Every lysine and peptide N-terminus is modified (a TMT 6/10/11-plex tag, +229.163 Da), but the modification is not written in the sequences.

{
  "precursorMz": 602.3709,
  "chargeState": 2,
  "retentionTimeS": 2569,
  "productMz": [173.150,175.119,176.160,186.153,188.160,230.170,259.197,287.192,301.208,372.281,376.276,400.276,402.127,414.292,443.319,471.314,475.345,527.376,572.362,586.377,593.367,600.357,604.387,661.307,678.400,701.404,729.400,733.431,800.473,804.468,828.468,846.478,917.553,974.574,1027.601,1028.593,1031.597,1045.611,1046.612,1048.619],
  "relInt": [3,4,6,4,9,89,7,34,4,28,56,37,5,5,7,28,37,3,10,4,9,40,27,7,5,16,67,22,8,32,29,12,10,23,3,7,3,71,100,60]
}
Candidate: GLAEEVK
Confidence: 99%
Other possibilities: -
Modifications: only the fixed ones
Chemical formula: C48[13C]8H96N10[15N]2O16
Error: -0.3 ppm
Share of listed intensity explained: 64%
Backbone bonds with an ion: 6 of 6
Observed mass: 1202.727 Da
What each peak is: 230.170 intact tag, 259.197 a(1), 287.192 b(1), 372.281 a(2), 376.276 y(1), 400.276 b(2), 443.319 a(3), 471.314 b(3), 475.345 y(2), 572.362 a(4), 586.377 y(3)-H2O, 593.367 parent-H2O^2, 600.357 b(4), 604.387 y(3), 701.404 a(5), 729.400 b(5), 733.431 y(4), 800.473 a(6), 804.468 y(5), 828.468 b(6), 917.553 y(6)

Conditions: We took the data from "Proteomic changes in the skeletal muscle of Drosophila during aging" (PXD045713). The sample was prepared from Drosophila melanogaster. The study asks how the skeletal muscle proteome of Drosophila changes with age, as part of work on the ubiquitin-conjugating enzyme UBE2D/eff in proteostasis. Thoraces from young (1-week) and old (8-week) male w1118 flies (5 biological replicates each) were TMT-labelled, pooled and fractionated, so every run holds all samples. Conditions of this sample: run type: fraction series; strain: w1118; material: thorax (skeletal muscle), male; mixed conditions: age 1 week and 8 weeks; fraction: 9. Proteins were digested with trypsin. The fragmentation method was HCD, and the measurements were made on Orbitrap Fusion.